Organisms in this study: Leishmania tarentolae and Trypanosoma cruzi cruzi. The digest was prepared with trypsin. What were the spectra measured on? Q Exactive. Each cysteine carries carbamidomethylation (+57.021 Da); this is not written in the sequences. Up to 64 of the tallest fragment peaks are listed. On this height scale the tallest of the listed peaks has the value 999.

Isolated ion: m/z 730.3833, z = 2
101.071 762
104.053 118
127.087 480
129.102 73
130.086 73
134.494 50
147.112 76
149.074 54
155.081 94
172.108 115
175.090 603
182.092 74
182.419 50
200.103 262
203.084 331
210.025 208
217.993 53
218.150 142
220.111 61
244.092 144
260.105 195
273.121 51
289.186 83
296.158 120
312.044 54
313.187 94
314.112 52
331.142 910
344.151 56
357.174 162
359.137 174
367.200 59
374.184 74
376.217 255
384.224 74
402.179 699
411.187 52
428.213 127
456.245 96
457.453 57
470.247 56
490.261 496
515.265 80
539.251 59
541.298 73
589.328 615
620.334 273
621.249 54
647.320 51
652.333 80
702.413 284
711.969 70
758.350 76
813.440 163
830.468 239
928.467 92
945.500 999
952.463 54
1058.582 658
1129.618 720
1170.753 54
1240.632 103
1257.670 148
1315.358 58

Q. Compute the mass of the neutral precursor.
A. The neutral mass is 1458.752 Da, from (m/z − 1.00728) × 2.

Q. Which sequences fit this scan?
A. QMAALDREVADLK [high]

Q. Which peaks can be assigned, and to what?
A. 101.071 a1 | 104.053 imm M | 129.102 y1-H2O | 130.086 y1-NH3 | 147.112 y1 | 175.090 int(MA-CO) | 203.084 int(MA) | 260.105 b2 | 331.142 b3 | 374.184 a4 | 402.179 b4 | 515.265 b5 | 813.440 y7-NH3 | 830.468 y7 | 928.467 y8-NH3 | 945.500 y8 | 1058.582 y9 | 1129.618 y10

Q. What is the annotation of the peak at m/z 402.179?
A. Assignment for m/z 402.179: b4, i.e. the first 4 residues (QMAA), charge 1+.

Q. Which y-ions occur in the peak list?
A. y1, y7, y8, y9 and y10.